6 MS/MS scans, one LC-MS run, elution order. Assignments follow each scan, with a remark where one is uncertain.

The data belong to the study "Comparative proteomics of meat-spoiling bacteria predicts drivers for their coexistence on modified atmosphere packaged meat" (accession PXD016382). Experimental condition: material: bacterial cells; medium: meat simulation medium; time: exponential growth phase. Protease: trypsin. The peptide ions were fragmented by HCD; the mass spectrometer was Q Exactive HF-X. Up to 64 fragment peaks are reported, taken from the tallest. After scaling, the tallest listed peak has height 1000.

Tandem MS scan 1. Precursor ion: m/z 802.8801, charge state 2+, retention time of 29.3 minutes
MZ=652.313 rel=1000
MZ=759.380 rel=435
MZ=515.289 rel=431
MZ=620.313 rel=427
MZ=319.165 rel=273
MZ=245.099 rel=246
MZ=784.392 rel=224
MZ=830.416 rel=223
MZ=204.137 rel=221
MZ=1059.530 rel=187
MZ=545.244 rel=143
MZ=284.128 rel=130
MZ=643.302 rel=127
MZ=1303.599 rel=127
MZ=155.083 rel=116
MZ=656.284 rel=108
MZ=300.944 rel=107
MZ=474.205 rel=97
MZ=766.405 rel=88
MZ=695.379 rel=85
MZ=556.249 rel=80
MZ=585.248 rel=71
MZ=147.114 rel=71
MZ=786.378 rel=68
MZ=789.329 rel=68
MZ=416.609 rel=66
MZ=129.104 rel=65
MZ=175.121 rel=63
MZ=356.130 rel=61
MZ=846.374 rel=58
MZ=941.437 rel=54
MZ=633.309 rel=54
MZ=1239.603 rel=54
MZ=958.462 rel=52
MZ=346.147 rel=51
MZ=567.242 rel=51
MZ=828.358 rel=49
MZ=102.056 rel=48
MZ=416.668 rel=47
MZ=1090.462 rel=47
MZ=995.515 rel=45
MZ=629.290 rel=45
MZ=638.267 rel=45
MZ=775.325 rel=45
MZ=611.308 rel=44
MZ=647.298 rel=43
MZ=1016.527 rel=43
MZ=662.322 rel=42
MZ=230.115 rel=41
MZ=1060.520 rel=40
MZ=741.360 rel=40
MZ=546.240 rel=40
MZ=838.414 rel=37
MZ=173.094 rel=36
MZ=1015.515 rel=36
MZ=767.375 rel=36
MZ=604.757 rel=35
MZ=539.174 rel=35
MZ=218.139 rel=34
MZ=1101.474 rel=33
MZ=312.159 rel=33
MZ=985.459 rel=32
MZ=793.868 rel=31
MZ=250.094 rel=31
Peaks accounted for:
imm. E 102.056
y1-H2O 129.104
y1 147.114
b2-H2O 155.083
b2 173.094
y2 204.137
internal TQ 230.115
internal PM[Oxidation] 245.099
b3-H2O 284.128
internal PVD 312.159
y3 319.165
internal PM[Oxidation]T 346.147
internal PM[Oxidation]TQ 474.205
y5 515.289
internal PM[Oxidation]TQA 545.244
internal PM[Oxidation]PVD 556.249
y12-CH4SO++ 620.313
y12-H2O++ 643.302
y12++ 652.313
y6 662.322
y7-CH4SO 695.379
y7-H2O 741.360
y7 759.380
b7 775.325
parent-H2O++ 793.868
b8-H2O 828.358
y8 830.416
b8 846.374
y9-NH3 941.437
y9 958.462
y10 1059.530
b10 1090.462
y12 1303.599
Top candidate: ATEPM[Oxidation]TQAPM[Oxidation]PVDGK, probability 0.99

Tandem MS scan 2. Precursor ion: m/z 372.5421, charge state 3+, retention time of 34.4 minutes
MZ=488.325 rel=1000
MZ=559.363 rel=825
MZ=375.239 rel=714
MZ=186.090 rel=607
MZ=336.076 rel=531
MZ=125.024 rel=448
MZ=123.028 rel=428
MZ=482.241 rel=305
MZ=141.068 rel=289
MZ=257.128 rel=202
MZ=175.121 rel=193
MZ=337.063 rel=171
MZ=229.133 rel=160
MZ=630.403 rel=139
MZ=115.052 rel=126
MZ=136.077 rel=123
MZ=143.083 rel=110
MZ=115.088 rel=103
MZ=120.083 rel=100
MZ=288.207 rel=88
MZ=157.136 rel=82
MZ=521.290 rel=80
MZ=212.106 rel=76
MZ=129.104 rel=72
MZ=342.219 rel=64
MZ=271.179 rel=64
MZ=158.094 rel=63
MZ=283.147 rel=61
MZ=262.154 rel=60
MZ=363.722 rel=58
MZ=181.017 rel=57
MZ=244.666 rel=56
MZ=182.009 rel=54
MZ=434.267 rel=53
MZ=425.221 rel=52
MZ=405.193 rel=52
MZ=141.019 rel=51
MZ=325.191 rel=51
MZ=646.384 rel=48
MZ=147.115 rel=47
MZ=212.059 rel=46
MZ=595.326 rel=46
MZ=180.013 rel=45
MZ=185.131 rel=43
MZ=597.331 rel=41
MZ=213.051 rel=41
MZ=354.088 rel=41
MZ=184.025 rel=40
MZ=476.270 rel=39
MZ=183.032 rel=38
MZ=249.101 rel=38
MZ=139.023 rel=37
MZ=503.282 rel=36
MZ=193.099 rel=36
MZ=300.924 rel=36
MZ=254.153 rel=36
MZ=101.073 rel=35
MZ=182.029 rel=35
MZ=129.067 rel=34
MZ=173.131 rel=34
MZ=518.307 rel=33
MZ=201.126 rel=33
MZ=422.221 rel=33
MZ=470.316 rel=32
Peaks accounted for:
a1 101.073
imm. Y 136.077
y1-NH3 158.094
y1 175.121
b2-NH3 249.101
y2 262.154
b4-NH3 405.193
b4 422.221
y3 425.221
y4 482.241
b5-H2O 503.282
b5 521.290
y5 595.326
Top candidate: QHVGVLGYSR, probability 0.90

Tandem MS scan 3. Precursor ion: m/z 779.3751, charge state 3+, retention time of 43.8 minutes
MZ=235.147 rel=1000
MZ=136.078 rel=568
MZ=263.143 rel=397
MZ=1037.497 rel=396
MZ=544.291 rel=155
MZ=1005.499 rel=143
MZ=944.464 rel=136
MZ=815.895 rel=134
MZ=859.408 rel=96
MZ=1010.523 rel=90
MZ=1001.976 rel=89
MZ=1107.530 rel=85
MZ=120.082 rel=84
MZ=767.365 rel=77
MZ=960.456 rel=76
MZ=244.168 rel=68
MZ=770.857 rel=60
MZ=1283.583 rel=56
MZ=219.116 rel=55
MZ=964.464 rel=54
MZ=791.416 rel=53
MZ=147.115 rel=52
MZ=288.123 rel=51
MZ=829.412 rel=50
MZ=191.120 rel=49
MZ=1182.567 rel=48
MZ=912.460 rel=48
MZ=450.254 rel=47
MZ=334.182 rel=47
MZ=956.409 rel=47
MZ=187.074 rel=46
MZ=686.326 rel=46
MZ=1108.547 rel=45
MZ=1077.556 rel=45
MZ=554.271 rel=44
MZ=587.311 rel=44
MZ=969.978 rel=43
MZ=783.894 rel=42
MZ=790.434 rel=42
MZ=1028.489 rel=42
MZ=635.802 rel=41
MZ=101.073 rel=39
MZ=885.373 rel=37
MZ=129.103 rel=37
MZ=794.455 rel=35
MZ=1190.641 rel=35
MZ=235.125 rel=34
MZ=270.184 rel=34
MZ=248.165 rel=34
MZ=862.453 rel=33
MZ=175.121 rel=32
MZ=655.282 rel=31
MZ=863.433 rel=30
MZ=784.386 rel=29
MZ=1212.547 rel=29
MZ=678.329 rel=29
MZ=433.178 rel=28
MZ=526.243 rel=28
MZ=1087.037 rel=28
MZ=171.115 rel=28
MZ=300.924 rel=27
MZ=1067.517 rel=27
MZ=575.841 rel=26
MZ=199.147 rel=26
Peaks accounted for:
imm. Q 101.073
y1-H2O 129.103
imm. Y 136.078
y1 147.115
internal VA 171.115
internal AD 187.074
a2 235.147
y2 248.165
b2 263.143
b3 334.182
internal HLAQ 450.254
y4 526.243
y5 655.282
y13++ 767.365
y14-CH4SO++ 783.894
y14++ 815.895
y15++ 859.408
y7 885.373
y17-CH4SO++ 912.460
y17++ 944.464
y8 956.409
y18-CH4SO++ 969.978
y18++ 1001.976
y19-CH4SO++ 1005.499
y19-H2O++ 1028.489
y19++ 1037.497
y20++ 1087.037
y10 1212.547
y11 1283.583
Top candidate: YVADGISPHLAQQATEEM[Oxidation]MTK, probability 0.50; alternatively YVADGISPHLAQQATEEMM[Oxidation]TK, probability 0.50

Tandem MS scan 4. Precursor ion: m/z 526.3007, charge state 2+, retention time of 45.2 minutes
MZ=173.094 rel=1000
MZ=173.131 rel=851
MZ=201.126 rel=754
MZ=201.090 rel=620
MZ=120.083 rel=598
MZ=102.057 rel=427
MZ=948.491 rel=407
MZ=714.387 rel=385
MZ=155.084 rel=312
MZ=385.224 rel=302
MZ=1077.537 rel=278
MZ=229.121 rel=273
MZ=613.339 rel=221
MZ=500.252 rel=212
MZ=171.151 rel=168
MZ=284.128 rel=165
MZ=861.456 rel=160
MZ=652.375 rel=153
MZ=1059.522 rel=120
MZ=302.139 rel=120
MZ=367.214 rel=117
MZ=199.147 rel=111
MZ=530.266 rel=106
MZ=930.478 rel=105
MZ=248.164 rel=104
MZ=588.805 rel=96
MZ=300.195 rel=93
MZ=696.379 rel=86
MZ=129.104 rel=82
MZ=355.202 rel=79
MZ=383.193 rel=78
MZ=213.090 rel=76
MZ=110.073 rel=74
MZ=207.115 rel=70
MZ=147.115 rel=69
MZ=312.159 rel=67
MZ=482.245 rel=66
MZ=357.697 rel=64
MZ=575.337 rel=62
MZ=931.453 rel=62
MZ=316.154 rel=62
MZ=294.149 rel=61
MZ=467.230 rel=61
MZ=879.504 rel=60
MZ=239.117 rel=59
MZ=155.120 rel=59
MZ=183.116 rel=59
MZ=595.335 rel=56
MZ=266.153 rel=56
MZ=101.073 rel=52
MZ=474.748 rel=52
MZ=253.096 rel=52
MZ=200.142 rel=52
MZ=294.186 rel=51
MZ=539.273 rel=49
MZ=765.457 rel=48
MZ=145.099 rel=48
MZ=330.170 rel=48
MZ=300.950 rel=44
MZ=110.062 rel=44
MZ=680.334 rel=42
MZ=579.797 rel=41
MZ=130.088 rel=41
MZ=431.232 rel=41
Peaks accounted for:
imm. F 120.083
y1-H2O 129.104
y1-NH3 130.088
a2 145.099
y1 147.115
b2-H2O 155.084
b2 173.094
y2 294.186
b4-NH3 383.193
y6 652.375
y7 765.457
y8 879.504
Top candidate: ATNIGSTIFK, probability 0.99
Likely also present: AETVVESFTLDHTK (3+, m/z 526.27): b2 201.090, y2 248.164, b3 302.139, y3 385.224, y4 500.252, y5 613.339, y6 714.387, y7 861.456, y8 948.491, y9 1077.537

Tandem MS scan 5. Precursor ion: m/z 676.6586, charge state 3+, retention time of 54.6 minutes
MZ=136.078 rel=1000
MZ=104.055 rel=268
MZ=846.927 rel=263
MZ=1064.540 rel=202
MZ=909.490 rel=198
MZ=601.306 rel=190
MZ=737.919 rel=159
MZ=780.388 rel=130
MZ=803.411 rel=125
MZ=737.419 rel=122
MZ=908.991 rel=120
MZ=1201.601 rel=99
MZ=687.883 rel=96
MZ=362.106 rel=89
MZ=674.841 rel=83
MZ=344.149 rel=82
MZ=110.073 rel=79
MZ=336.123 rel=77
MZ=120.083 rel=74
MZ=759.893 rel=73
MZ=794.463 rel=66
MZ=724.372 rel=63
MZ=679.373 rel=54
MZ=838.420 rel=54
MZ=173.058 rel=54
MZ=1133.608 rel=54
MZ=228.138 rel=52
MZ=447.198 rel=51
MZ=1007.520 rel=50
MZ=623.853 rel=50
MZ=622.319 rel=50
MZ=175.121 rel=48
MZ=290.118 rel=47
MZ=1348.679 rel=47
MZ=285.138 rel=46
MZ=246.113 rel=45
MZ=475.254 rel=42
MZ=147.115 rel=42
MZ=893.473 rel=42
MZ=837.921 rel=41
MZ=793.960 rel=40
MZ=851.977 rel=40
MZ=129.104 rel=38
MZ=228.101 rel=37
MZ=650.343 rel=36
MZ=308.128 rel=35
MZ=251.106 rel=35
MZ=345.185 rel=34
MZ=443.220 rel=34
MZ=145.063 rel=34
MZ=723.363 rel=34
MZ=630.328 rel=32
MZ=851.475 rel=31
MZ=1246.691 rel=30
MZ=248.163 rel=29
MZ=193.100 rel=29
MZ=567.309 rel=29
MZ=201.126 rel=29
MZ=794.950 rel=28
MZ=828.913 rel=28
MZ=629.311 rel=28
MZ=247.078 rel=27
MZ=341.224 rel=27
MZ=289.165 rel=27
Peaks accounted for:
imm. H 110.073
imm. F 120.083
imm. Y 136.078
a2 145.063
b2 173.058
y1 175.121
internal SSA-H2O 228.101
internal NL 228.138
internal SSA 246.113
internal YS 251.106
internal FH 285.138
y2 289.165
a3 308.128
b3 336.123
y10++ 601.306
y4 622.319
y11++ 674.841
y5 723.363
y12++ 724.372
y13++ 759.893
y6 780.388
y14++ 803.411
y15-H2O++ 837.921
y15-NH3++ 838.420
y15++ 846.927
y7 893.473
y8 1007.520
y9 1064.540
y10 1201.601
y11 1348.679
Top candidate: DGYSSAVFHGNLGTFWNR, probability 0.99

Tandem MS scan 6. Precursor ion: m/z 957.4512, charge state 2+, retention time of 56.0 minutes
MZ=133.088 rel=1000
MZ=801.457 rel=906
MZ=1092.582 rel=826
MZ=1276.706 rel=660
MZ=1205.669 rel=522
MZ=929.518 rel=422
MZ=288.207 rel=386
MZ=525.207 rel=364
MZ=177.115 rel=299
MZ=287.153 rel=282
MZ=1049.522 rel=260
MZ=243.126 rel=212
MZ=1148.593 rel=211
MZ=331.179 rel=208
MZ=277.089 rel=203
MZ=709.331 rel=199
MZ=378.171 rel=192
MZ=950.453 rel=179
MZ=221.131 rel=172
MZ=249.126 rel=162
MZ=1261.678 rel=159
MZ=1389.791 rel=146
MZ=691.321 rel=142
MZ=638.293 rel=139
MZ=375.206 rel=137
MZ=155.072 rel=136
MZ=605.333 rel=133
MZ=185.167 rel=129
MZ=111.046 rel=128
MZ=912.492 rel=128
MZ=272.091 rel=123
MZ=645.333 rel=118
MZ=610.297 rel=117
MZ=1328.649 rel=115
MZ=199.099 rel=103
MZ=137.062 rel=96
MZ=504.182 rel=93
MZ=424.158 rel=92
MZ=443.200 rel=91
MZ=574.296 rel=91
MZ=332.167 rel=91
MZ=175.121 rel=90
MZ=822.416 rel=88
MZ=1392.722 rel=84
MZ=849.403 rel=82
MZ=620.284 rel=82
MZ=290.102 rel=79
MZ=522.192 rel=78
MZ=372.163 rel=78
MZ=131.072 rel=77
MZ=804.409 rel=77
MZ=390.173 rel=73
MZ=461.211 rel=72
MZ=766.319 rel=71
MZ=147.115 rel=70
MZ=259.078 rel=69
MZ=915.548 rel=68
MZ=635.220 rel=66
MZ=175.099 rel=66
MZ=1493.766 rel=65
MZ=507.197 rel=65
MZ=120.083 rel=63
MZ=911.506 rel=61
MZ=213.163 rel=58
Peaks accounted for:
imm. F 120.083
y1 147.115
b3-H2O 272.091
b3 290.102
b5-H2O 504.182
b5 522.192
b6-H2O 635.220
b7 766.319
y7 849.403
y8 950.453
y9 1049.522
y10 1148.593
y11 1261.678
y12 1392.722
y13 1493.766
Top candidate: DSSMTMLVVTHEMSFAK, probability 0.90